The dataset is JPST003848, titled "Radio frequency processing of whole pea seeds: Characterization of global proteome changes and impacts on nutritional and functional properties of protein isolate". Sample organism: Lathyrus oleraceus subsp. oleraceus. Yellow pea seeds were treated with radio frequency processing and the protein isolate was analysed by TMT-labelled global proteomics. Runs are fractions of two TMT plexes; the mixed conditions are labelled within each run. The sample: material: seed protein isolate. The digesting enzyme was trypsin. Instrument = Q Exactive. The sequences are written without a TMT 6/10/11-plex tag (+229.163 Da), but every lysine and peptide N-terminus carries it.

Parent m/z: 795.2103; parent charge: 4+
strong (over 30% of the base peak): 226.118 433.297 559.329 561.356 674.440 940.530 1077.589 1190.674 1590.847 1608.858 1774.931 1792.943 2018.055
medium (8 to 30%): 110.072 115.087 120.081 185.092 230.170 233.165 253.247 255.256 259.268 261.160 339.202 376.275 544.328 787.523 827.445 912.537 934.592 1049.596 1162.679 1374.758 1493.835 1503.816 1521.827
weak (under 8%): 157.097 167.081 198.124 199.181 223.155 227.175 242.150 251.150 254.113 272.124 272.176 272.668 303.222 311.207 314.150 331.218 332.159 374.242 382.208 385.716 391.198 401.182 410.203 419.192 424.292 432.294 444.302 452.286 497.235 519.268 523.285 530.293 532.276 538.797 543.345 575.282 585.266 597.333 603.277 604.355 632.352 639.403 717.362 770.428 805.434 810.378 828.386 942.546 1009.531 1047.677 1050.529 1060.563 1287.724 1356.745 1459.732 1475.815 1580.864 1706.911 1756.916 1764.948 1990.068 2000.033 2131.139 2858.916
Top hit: TIDPNGLHLPSFSPSPQLIFIIQGK (prob. 0.99)
PTMs: only the fixed ones
Calculated mass: 3176.8004 Da
Precursor error: +3.7 ppm
Share of listed intensity explained: 88%
Bond coverage: 21 of 24
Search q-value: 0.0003
Annotation: 376.275 [y1] | 433.297 [y2] | 561.356 [y3] | 674.440 [y4] | 787.523 [y5] | 934.592 [y6] | 1047.677 [y7] | 331.218 [b1] | 444.302 [b2] | 559.329 [b3] | 770.428 [b5] | 827.445 [b6] | 940.530 [b7] | 1077.589 [b8] | 1190.674 [b9] | 1287.724 [b10] | 1374.758 [b11] | 1521.827 [b12] | 1608.858 [b13] | 1792.943 [b15] | 2018.055 [b17] | 1009.531 [b17++] | 2131.139 [b18] | 543.345 [y3-H2O] | 544.328 [y3-NH3] | 272.668 [y3-NH3++] | 1060.563 [b8-NH3] | 530.293 [b8-H2O++] | 1356.745 [b11-H2O] | 1503.816 [b12-H2O] | 1590.847 [b13-H2O] | 1774.931 [b15-H2O] | 2000.033 [b17-H2O] | 303.222 [a1] | 912.537 [a7] | 1049.596 [a8] | 1162.679 [a9] | 1493.835 [a12] | 1580.864 [a13] | 1764.948 [a15] | 1990.068 [a17] | 157.097 [internal-PS-CO] | 167.081 [internal-PS-H2O] | 185.092 [internal-PS] | 198.124 [internal-PQ-CO] | 199.181 [internal-LI-CO] | 223.155 [internal-LH-CO] | 226.118 [internal-PQ] | 227.175 [internal-LI] | 233.165 [internal-IF-CO] | 242.150 [internal-QL] | 251.150 [internal-LH] | 254.113 [internal-SPS-H2O] | 261.160 [internal-IF] | 272.124 [internal-SPS] | 314.150 [internal-PSF-H2O] | 332.159 [internal-PSF] | 339.202 [internal-PQL] | 374.242 [internal-LIF] | 382.208 [internal-PNGL] | 410.203 [internal-PSPQ] | 419.192 [internal-PSFS] | 452.286 [internal-PQLI] | 519.268 [internal-PNGLH] | 523.285 [internal-PSPQL] | 603.277 [internal-PSFSPS] | 632.352 [internal-PNGLHL] | 110.072 [H immonium] | 120.081 [F immonium] | 230.170 [tag ion]